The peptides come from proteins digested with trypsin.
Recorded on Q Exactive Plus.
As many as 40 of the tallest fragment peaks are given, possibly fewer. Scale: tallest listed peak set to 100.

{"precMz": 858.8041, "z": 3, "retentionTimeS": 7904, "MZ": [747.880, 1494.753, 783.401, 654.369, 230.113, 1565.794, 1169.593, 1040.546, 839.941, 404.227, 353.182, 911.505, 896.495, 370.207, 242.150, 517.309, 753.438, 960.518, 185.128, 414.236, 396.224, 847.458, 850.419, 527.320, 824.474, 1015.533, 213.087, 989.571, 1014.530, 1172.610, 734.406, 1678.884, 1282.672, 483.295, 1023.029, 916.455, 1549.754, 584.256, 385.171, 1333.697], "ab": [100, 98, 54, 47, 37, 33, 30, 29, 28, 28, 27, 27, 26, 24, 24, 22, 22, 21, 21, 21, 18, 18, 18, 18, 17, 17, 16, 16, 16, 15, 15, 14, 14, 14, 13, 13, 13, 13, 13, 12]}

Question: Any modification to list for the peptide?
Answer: No, none.

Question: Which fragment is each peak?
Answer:
747.880: y(13)++
1494.753: y(13)
783.401: y(14)++
654.369: y(5)
230.113: int(TQ)
1565.794: y(14)
1169.593: y(10)
1040.546: y(9)
839.941: y(15)++
404.227: y(3)
911.505: y(8)
896.495: y(16)++
370.207: int(QLQ)
242.150: int(QL)
517.309: y(4)
753.438: y(6)
960.518: y(17)++
185.128: b(2)
414.236: b(4)
396.224: b(4)-H2O
527.320: b(5)
824.474: y(7)
1015.533: y(18)-H2O++
213.087: int(PD)
1678.884: y(15)
1282.672: y(11)
483.295: int(LQQL)
584.256: int(PDLEE)

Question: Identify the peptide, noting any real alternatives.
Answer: LATQLQQLLAPDLEESAVHLQTR, probability 0.99

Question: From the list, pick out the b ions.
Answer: b2, b4 and b5.

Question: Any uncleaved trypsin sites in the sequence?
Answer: It has none.